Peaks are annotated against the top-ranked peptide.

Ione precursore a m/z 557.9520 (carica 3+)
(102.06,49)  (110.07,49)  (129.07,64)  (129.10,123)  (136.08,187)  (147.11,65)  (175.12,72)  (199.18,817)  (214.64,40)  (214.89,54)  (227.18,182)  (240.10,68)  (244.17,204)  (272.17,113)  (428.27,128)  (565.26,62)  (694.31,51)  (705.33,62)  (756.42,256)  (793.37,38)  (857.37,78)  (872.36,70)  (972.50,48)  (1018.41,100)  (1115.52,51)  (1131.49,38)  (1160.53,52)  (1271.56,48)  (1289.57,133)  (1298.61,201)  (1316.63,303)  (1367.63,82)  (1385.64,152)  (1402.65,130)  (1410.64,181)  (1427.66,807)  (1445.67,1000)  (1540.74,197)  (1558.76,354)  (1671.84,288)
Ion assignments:
1445.67  y(12)
199.18  a(2)
1427.66  y(12)-H2O
1558.76  y(13)
1316.63  y(11)
1671.84  parent
756.42  y(6)
1298.61  y(11)-H2O
1540.74  y(13)-H2O
227.18  b(2)
428.27  y(3)
272.17  y(2)
175.12  y(1)
102.06  immonium E
972.50  y(8)
214.64  y(3)^2+
Match: LIESQETDRGDRPR (prob. 0.99)
PTMs: none
Molecular formula: C67H114N24O26
Monoisotopic mass: 1670.8336 Da
Error: +0.3 ppm
Intensity explained: 69%
Backbone bonds with an ion: 8 of 13
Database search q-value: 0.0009

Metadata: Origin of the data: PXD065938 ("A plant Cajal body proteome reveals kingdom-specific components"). Sample organism: Nicotiana benthamiana. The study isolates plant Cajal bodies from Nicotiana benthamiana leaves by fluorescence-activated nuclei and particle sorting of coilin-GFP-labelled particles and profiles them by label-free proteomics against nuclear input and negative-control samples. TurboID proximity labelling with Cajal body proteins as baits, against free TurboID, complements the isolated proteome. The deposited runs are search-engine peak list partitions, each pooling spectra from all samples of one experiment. Conditions of this sample: material: leaf; extract: streptavidin-enriched biotinylated proteins; treatment: biotin labelling; method: Q Exactive HF, top7; pooled peak list. The protein sample was treated with trypsin for digestion. These are deconvoluted peaks, so an ion of higher charge, the precursor included, can appear at its 1+ m/z.